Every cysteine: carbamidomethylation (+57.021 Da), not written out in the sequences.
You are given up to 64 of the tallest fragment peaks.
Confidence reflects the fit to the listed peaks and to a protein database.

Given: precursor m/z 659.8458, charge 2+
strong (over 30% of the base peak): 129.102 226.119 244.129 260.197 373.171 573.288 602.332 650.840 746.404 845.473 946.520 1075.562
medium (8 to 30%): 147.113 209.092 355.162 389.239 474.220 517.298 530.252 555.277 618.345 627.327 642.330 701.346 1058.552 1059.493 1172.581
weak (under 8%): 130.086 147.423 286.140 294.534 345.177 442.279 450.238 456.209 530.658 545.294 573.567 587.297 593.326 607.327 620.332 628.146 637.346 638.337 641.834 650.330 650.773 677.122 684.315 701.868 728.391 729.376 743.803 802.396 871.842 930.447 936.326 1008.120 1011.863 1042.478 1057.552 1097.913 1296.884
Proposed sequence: DKETVQTQEIK
P(correct): 0.99
Calculated mass: 1317.6776 Da
Bonds covered: 10 of 10
Observed mass: 1317.677 Da
Residues whose order the peaks leave open: none
Peak assignments:
  129.102 y1-18
  130.086 y1-17
  147.113 y1
  226.119 b2-18
  244.129 b2
  260.197 y2
  345.177 a3
  355.162 b3-18
  373.171 b3
  389.239 y3
  456.209 b4-18
  474.220 b4
  517.298 y4
  530.252 b9^2
  545.294 a5
  555.277 b5-18
  573.288 b5
  593.326 y10-18^2
  602.332 y10^2
  618.345 y5
  650.840 p-18^2
  684.315 b6-17
  701.346 b6
  728.391 y6-18
  729.376 y6-17
  746.404 y6
  802.396 b7
  845.473 y7
  930.447 b8
  946.520 y8
  1042.478 b9-17
  1057.552 y9-18
  1058.552 y9-18+i
  1059.493 b9
  1075.562 y9
  1172.581 b10

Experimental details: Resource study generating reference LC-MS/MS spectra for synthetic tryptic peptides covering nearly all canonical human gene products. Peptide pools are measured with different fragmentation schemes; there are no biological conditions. Conditions of this sample: run type: standard. MS2 fragmentation method: HCD. Source: synthetic peptides.